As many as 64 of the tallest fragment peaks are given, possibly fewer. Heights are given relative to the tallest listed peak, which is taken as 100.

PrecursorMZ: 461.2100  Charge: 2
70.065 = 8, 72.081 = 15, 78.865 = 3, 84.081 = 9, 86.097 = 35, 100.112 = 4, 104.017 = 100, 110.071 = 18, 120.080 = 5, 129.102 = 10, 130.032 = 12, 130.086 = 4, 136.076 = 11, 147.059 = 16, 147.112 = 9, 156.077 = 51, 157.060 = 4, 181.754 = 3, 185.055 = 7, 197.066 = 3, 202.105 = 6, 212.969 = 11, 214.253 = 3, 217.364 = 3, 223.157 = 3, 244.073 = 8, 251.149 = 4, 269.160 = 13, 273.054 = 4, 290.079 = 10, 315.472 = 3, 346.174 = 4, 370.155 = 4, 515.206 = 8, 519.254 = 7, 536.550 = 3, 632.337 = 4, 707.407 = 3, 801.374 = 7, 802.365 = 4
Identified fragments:
156.077 y1
269.160 y2
519.254 y4
632.337 y5
290.079 b2
251.149 y2-H2O
147.059 a1
86.097 immonium L/I
110.071 immonium H
136.076 immonium Y
Top hit: C[Propionamide]DLSYLH
Estimated confidence: 95%
Mass error: -0.8 ppm | Matched intensity: 39% | Bonds covered: 4 of 6 | Measured neutral mass: 920.405 Da | Order taken from the database: C1-D2, S4-Y5

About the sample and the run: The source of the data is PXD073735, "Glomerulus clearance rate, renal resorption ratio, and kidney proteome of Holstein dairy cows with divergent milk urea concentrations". Sample: Bos taurus. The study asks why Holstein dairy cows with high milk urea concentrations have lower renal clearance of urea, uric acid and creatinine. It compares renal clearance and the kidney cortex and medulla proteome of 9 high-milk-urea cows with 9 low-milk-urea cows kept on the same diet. Sample details: strain: German Holstein; material: kidney cortex and medulla; medium: total mixed ration, 15% crude protein. Protein cleavage by trypsin. Instrument = Q Exactive HF.